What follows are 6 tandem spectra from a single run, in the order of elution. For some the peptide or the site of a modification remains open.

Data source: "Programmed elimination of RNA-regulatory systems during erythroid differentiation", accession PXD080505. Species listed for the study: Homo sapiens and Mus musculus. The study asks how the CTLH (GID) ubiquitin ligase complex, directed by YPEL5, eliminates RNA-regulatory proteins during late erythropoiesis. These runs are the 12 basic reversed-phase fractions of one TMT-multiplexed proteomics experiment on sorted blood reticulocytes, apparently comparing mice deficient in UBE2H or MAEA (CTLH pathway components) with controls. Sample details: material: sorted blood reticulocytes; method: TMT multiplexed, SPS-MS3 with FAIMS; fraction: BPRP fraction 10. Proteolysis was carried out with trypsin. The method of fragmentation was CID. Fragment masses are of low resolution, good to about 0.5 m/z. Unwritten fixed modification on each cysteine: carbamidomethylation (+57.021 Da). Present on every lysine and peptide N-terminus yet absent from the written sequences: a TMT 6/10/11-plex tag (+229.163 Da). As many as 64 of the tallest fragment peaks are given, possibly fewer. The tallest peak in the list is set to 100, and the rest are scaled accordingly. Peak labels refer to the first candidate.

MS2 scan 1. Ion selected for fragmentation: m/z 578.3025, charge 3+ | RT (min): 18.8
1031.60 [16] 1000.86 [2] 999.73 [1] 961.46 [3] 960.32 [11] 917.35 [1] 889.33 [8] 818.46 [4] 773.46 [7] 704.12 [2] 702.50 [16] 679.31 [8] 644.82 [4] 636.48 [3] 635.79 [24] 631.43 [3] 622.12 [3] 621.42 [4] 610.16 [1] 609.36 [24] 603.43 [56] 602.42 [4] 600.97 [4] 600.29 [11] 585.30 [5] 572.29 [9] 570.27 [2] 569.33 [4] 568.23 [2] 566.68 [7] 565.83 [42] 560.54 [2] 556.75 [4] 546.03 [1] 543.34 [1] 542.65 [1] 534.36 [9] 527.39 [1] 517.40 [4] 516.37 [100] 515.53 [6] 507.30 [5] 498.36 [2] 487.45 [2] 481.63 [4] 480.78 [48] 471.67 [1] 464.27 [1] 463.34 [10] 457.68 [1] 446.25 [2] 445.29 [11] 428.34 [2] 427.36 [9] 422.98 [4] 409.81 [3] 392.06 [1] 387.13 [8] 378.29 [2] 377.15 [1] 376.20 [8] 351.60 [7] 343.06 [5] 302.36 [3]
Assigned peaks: none
Top hit: no peptide assigned

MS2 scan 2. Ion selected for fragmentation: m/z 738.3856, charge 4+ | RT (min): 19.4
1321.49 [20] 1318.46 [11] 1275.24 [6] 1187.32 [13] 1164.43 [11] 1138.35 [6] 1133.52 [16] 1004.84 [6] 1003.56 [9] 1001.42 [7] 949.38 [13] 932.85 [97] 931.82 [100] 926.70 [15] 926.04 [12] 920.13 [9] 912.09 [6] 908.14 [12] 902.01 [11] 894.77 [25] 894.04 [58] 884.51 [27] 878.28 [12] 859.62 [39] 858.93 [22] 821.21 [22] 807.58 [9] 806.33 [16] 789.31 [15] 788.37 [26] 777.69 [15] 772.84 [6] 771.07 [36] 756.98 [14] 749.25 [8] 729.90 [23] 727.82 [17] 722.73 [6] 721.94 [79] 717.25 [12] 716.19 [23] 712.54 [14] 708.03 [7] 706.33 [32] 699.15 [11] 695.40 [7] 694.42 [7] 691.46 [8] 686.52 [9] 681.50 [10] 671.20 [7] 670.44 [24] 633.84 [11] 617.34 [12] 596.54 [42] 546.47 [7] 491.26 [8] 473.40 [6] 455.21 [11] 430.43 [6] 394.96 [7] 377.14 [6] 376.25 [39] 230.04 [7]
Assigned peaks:
376.25	y1
491.26	y2
691.46	y4
788.37	y5
394.96	y5++
670.44	y8++
706.33	y9++
894.04	y12++
596.54	y12+++
1001.42	y14++
1275.24	y20++
546.47	b4
617.34	b5
878.28	b7
949.38	b8
1164.43	b10
695.40	b12++
771.07	b13++
806.33	b14++
473.40	y2-H2O
686.52	b12-H2O++
377.14	y1 isotope
789.31	y5 isotope
Top hit: ATSGACTASQPQEAPPKPAEDK, carrying a sodium ion in place of a proton (+21.982 Da) at an undetermined site (prob. 90%)

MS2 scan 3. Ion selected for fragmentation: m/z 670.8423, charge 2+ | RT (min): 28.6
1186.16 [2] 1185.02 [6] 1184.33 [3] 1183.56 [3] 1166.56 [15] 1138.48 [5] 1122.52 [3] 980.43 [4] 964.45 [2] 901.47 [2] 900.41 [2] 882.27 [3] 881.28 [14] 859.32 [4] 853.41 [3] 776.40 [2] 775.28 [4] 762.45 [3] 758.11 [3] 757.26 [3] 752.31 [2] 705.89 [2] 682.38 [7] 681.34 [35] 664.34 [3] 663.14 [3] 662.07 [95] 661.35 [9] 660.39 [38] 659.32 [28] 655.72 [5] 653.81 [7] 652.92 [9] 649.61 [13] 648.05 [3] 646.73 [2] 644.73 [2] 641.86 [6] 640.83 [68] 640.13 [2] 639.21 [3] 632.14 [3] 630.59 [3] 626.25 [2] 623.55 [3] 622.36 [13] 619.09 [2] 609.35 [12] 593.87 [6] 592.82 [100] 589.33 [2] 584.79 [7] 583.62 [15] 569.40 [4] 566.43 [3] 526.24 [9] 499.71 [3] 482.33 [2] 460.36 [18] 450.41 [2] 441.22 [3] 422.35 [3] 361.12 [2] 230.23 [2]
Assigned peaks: none
Top hit: unidentified

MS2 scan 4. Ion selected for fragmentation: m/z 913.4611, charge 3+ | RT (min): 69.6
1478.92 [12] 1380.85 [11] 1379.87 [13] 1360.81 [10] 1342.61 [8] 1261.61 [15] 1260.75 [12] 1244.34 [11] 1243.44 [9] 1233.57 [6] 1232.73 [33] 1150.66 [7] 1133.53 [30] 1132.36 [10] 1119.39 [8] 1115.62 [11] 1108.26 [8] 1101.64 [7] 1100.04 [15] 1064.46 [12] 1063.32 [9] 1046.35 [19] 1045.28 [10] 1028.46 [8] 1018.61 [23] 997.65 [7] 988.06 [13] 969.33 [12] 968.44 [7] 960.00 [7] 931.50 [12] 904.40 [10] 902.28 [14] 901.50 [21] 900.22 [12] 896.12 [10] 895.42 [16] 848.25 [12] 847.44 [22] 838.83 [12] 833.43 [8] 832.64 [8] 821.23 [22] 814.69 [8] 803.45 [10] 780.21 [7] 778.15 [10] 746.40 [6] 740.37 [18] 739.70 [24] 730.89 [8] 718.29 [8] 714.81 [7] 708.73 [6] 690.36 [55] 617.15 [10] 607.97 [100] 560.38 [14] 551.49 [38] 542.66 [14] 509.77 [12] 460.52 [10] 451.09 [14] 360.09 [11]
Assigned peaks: none
Top hit: no peptide assigned

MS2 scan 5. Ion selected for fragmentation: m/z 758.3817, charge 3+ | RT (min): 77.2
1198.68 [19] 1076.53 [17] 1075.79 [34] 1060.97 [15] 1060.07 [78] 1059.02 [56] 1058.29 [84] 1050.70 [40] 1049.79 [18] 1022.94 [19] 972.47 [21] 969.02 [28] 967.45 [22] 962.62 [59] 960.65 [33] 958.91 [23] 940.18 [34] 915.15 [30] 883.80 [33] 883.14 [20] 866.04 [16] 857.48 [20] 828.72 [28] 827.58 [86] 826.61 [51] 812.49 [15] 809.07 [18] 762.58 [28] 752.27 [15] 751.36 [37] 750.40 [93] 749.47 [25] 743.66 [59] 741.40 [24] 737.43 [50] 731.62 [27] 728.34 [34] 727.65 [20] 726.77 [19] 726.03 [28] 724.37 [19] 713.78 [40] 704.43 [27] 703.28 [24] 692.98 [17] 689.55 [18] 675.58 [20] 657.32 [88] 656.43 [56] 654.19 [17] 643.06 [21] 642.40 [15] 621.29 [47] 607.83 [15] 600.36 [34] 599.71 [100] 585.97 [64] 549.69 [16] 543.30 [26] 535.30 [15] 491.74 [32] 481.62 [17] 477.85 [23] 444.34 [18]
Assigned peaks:
621.29	y5
750.40	y6
962.62	y8
1075.79	y9
657.32	y11++
866.04	y14++
444.34	b2
543.30	b3
960.65	b6
1198.68	b8
599.71	b8++
656.43	b9++
762.58	b11++
883.80	b13++
940.18	b14++
751.36	y6 isotope
Top hit: TIVCQESELPDELLYGR, carrying a sodium ion in place of a proton (+21.982 Da) at an undetermined site (prob. 90%)

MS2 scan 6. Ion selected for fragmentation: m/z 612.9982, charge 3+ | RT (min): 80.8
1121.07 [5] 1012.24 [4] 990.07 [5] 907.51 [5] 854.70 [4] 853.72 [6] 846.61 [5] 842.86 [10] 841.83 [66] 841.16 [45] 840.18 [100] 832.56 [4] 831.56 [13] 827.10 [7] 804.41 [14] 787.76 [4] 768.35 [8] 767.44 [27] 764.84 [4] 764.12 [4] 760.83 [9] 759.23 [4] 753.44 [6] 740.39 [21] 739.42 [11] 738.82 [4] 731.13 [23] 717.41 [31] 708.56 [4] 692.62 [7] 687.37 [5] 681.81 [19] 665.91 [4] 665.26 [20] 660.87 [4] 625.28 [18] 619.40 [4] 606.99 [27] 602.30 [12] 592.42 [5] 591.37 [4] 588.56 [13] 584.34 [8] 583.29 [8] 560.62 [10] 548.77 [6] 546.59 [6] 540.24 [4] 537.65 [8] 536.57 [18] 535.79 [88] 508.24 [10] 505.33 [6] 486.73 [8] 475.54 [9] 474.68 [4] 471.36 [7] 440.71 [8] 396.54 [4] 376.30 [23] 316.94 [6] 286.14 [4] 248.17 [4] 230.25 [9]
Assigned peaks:
588.56	y3
739.42	y4
535.79	y7++
717.41	y10++
760.83	y11++
767.44	b5
625.28	b9++
376.30	y1 or a2
681.81	b10++ or y9++
768.35	b5 isotope
Top hit: SSAYESLMEIVK plus a sodium ion in place of a proton (+21.982 Da), site not determined (prob. 90%)